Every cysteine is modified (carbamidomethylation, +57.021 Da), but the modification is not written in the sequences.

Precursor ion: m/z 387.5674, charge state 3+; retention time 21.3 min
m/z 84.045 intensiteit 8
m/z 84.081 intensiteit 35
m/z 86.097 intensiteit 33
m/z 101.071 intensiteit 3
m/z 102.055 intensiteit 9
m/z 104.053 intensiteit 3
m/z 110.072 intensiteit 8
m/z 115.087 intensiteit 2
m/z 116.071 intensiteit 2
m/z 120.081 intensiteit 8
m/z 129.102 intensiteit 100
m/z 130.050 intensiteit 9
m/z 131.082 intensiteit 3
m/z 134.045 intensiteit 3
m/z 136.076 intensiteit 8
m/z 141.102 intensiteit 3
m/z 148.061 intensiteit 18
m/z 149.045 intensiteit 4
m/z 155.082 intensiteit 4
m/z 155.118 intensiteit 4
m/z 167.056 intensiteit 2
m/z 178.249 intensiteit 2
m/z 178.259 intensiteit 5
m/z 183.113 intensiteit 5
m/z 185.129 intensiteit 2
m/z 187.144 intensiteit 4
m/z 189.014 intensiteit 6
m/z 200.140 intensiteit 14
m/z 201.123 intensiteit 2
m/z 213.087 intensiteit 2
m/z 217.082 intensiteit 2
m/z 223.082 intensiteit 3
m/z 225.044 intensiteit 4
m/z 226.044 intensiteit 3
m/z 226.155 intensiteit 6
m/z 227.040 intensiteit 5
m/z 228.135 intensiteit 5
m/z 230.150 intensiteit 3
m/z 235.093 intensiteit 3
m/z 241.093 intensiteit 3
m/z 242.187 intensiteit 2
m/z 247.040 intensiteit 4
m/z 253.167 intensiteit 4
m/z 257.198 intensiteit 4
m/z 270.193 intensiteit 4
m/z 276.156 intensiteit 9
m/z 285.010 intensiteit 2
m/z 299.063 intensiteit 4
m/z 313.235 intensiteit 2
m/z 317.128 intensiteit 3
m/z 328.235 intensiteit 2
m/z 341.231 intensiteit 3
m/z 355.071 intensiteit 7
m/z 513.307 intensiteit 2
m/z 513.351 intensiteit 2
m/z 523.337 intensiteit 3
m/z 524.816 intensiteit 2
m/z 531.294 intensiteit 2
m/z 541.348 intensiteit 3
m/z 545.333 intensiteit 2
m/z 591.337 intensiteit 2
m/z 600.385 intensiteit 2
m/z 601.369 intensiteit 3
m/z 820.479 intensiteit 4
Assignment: INITKTTIKE (high, 99%)
Intensity explained: 35%
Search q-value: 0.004
From protein: Desmoplakin (DSP, P15924)
Position in protein: 1214-1223
Organism: Homo sapiens
Observed mass: 1159.680 Da
Order taken from the database: I1-N2, T4-K5, T6-I8
Peak identities: E-H2O immonium 84.045; K-NH3 immonium 84.081; L/I immonium 86.097; E immonium 102.055; y1-H2O 130.050; y1 148.061; a2 200.140; b2 228.135; y2 276.156; y5 591.337; y7 820.479

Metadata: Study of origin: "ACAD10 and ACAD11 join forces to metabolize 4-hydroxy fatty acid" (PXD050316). Organism(s): Homo sapiens. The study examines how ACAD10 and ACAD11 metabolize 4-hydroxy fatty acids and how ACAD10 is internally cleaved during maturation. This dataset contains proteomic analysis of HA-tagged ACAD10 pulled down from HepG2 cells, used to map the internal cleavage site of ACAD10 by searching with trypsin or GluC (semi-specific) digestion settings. The sample: material: cell lysate affinity pull-down; extract: anti-HA pull-down. Cleavage enzyme: Glu-C. Precursors were fragmented using HCD; instrument: Orbitrap Fusion Lumos.